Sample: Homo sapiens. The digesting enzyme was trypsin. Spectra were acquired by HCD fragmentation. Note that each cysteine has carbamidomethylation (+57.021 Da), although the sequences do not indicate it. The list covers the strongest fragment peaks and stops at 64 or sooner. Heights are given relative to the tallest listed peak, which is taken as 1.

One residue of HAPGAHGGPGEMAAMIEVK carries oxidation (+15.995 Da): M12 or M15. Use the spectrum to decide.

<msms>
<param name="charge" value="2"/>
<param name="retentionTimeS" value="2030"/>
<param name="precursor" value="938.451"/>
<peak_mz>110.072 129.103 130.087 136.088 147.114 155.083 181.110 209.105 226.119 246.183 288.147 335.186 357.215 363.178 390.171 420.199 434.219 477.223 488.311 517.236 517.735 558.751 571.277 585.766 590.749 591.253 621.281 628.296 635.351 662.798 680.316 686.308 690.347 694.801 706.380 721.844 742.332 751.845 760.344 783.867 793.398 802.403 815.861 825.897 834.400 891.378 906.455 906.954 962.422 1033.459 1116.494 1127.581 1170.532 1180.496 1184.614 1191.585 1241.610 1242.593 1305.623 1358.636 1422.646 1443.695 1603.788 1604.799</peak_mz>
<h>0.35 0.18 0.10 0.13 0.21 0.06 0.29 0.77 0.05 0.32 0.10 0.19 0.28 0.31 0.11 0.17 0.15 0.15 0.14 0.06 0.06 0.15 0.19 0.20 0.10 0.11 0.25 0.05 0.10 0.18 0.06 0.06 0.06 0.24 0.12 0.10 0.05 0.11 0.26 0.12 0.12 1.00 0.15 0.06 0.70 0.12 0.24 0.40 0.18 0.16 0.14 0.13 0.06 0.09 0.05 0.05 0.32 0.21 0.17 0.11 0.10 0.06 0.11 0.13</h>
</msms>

The modified site is M15, giving HAPGAHGGPGEMAAM[Oxidation]IEVK. M15 fits b(13)++ at 585.766, b(14)++ at 621.281 and y(6) at 706.380; the alternative, M12, fails to.

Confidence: 99%
Annotated peaks: 110.072 -> imm H, 129.103 -> y(1)-H2O, 130.087 -> y(1)-NH3, 147.114 -> y(1), 155.083 -> PG internal, 181.110 -> a(2), 209.105 -> b(2), 226.119 -> APG internal, 246.183 -> y(2), 288.147 -> b(3)-H2O, 335.186 -> a(4), 357.215 -> y(3)-H2O, 363.178 -> b(4), 390.171 -> M[Oxidation]IE internal, 420.199 -> b(10)++, 434.219 -> b(5), 477.223 -> PGAHGG internal, 488.311 -> y(4), 571.277 -> b(6), 585.766 -> b(13)++, 621.281 -> b(14)++, 628.296 -> b(7), 635.351 -> y(5), 694.801 -> b(15)++, 706.380 -> y(6), 721.844 -> y(14)++, 742.332 -> b(16)-H2O++, 802.403 -> y(17)-CH4SO++, 815.861 -> b(17)++, 825.897 -> y(17)-NH3++, 834.400 -> y(17)++, 906.455 -> p-CH4SO++, 906.954 -> p-CH4SO++ 13C, 1127.581 -> y(11)-CH4SO, 1170.532 -> b(13), 1191.585 -> y(11), 1305.623 -> y(13), 1603.788 -> y(17)-CH4SO, 1604.799 -> y(17)-CH4SO 13C